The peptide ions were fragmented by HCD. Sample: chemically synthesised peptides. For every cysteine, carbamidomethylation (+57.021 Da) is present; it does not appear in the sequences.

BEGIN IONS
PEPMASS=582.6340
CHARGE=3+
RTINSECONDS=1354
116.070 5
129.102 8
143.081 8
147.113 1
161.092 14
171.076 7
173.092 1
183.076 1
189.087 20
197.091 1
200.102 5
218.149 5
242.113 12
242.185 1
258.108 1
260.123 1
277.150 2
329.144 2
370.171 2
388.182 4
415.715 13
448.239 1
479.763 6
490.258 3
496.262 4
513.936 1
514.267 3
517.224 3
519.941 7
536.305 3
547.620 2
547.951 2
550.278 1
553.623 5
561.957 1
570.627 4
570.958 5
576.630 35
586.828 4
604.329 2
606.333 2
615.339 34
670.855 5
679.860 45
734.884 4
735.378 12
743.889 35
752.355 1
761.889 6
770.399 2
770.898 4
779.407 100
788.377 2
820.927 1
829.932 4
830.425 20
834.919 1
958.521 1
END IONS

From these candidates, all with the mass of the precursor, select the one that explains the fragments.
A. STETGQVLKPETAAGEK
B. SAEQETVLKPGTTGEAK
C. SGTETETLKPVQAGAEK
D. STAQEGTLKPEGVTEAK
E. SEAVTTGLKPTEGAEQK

Candidate D. b and y ions matched: 4 for A, 3 for B, 2 for C, 20 for D and 2 for E.

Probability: 0.99
Matched peaks: [(129.102, "y1-H2O"), (147.113, "y1"), (161.092, "a2"), (171.076, "b2-H2O"), (173.092, "internal-TA"), (189.087, "b2"), (200.102, "internal-AQ"), (218.149, "y2"), (242.113, "b3-H2O"), (242.185, "internal-LK"), (258.108, "internal-QE"), (260.123, "b3"), (329.144, "internal-AQE"), (370.171, "b4-H2O"), (388.182, "b4"), (415.715, "y8²⁺"), (448.239, "y4"), (479.763, "y9²⁺"), (496.262, "y14³⁺"), (517.224, "b5"), (519.941, "y15³⁺"), (536.305, "y10²⁺"), (553.623, "y16³⁺"), (576.630, "parent-H2O³⁺"), (586.828, "y11²⁺"), (604.329, "y6"), (606.333, "y12-H2O²⁺"), (615.339, "y12²⁺"), (670.855, "y13-H2O²⁺"), (679.860, "y13²⁺"), (734.884, "y14-H2O²⁺"), (735.378, "y14-NH3²⁺"), (743.889, "y14²⁺"), (770.399, "y15-H2O²⁺"), (770.898, "y15-NH3²⁺"), (779.407, "y15²⁺"), (788.377, "b8"), (820.927, "y16-H2O²⁺"), (829.932, "y16²⁺"), (830.425, "y8"), (958.521, "y9")]